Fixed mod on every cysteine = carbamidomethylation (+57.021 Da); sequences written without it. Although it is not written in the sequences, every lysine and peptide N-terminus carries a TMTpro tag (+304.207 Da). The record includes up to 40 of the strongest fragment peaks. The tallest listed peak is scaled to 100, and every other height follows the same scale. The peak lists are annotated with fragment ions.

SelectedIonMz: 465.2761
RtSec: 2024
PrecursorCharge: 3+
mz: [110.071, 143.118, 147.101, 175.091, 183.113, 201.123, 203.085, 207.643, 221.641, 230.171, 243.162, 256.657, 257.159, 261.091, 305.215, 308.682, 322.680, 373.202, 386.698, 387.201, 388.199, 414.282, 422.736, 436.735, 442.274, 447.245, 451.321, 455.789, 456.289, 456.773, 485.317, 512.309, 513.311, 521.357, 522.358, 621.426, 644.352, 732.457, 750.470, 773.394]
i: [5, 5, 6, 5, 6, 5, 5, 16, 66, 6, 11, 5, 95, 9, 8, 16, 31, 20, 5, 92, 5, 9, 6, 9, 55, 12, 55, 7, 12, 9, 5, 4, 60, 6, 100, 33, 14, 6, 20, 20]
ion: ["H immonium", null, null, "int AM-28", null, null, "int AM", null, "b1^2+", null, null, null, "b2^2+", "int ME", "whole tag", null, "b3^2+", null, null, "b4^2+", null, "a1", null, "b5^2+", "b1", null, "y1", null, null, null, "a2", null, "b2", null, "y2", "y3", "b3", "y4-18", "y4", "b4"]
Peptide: HAMEVAK
Assignment confidence: confident, 99%
Molecular formula: C49[13C]14H106N12[15N]4O16S
Precursor error: +1.4 ppm
Share of listed intensity explained: 81%
Bond coverage: 6 of 6
Protein: Nebulin (NEB, P20929)
Species: Homo sapiens
Observed mass: 1392.806 Da
Order not fixed by the main ion series: none

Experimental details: The origin of the sample is Homo sapiens. The study asks how the H3K27M histone mutation shapes HLA class I peptide presentation in paediatric diffuse midline glioma. Patient-derived H3K27M-mutant cell lines and isogenic lines with the mutant allele knocked out were profiled by immunopeptidomics, basal and after IFN-gamma stimulation. This subset holds the untreated BT245 parental and knockout samples, each as two acetonitrile fraction pools. Conditions of this sample: strain: BT245; material: cells; genotype: H3K27M mutant (parental); health: diffuse midline glioma, H3K27-altered; treatment: untreated; medium: tumour stem medium; extract: HLA class I immunoprecipitation (W6/32). Proteolysis: trypsin. Spectra were acquired by HCD fragmentation; the instrument was Orbitrap Exploris 480.